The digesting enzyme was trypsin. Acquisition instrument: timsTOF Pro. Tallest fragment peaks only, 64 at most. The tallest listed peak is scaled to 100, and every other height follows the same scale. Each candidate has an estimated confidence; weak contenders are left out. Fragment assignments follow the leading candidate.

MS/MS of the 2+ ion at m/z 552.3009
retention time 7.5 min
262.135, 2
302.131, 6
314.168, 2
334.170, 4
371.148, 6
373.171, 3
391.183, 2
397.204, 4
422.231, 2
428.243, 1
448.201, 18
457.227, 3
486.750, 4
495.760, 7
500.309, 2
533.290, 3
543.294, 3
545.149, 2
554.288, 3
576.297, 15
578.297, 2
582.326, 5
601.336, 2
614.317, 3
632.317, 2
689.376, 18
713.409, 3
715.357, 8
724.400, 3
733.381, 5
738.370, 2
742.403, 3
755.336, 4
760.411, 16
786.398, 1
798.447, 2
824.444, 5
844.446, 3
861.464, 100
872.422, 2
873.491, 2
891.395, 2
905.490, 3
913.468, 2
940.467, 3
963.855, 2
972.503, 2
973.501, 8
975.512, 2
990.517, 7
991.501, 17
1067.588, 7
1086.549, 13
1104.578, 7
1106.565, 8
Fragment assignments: y(2) +DK (262.135); y(3) +E (391.183); y(4) +G (448.201); y(5) +K (576.297); y(6) +L (689.376); y(7) +A (760.411); y(8) +T (861.464); y(9) +E (990.517); y(9)++ (495.760); b(7) (713.409); y(3)-H2O (373.171); y(7)-H2O (742.403); y(8)-NH3 (844.446); y(8)-H2O++ (422.231); y(9)-H2O (972.503); y(9)-NH3 (973.501); y(9)-H2O++ (486.750); b(4)-H2O (397.204); b(8)-H2O (824.444); b(9)-NH3 (940.467); parent-H2O++ (543.294); ETA internal (302.131)
Proposed sequence: LETALKGEDK - confident, 99%
Molecular formula: C47H82N12O18 | Theoretical neutral mass: 1102.5870 Da | Precursor error: +0.2 ppm | Cleavages seen: 8 of 9 | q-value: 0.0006 | Measured neutral mass: 1102.587 Da | Specificity: one end was not made by the enzyme | Stretches of unproven order: D9-K10